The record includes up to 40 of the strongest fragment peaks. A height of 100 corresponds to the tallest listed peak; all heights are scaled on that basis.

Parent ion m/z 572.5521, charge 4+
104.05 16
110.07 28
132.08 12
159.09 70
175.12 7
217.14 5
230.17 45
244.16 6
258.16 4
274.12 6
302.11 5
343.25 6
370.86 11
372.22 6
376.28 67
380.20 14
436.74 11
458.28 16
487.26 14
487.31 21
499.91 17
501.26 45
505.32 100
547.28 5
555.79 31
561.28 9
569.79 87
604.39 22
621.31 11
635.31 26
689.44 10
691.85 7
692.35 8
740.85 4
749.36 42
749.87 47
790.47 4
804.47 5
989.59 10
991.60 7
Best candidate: (+229.16)-RK(+100.02)EEEHMIDWVEK(+229.16)
ID confidence: fair, 80%
Could also be: anything else [speculative, 20%]
Matched peaks:
104.05: immonium M
110.07: immonium H
159.09: immonium W
230.17: intact tag
244.16: y2-H2O²⁺
274.12: DW-CO internal
302.11: DW internal
372.22: b3²⁺
376.28: y1
380.20: b6³⁺
436.74: b4²⁺
487.31: y2-H2O
499.91: b9³⁺
501.26: b5²⁺
505.32: y2
561.28: b6-NH3²⁺
569.79: b6²⁺
604.39: y3
635.31: b7²⁺
691.85: b8²⁺
692.35: b8²⁺ isotope
740.85: b9-NH3²⁺
749.36: b9²⁺
749.87: b9²⁺ isotope
790.47: y4

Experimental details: Sample: Mus musculus. The sample: strain: C57BL/6 background; material: tibialis anterior muscle; health: mixed: healthy and Duchenne muscular dystrophy models; multiplexed genotypes: wild type, mdx, mdx52 (3 mice each); fraction: IEF fraction 41. The proteins had been digested by trypsin. Spectra from Q Exactive, fragmentation method HCD.